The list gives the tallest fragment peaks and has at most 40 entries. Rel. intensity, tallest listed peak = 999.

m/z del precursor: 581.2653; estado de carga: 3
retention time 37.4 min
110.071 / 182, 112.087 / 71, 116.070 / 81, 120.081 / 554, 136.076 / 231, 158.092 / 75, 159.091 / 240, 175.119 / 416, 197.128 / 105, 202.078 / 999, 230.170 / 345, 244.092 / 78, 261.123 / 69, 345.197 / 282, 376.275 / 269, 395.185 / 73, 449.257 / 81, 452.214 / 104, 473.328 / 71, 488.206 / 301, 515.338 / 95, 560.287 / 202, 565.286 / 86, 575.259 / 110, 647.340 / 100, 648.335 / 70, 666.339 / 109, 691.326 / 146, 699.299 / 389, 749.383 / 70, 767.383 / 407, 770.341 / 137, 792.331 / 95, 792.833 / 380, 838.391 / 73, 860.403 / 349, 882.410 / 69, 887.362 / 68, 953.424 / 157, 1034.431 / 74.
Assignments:
y(1)	175.119
y(4)	565.286
y(5)	666.339
y(6)	767.383
y(11) 2+	699.299
b(1)	345.197
b(3)	560.287
b(4)	691.326
b(5)	838.391
y(1)-NH3	158.092
y(7)-NH3	887.362
y(8)-NH3	1034.431
precursor-H2O 3+	575.259
immonium R-NH3	112.087
immonium F	120.081
immonium W	159.091
intact tag	230.170
Possible sequences: {"[TMT6plex]-DSQMFDTTFGWR + a sodium ion in place of a proton (+21.982 Da) (site open)": "90%"}
Precursor neutral mass: 1740.774 Da

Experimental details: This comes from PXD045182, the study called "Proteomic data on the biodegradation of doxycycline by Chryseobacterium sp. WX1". Sampled organism(s): Chryseobacterium sp. P567. The sample: strain: WX1; material: cells; time: 24 h; medium: doxycycline degradation medium. Protease used: trypsin. Spectra from Orbitrap Exploris 480, fragmentation method HCD.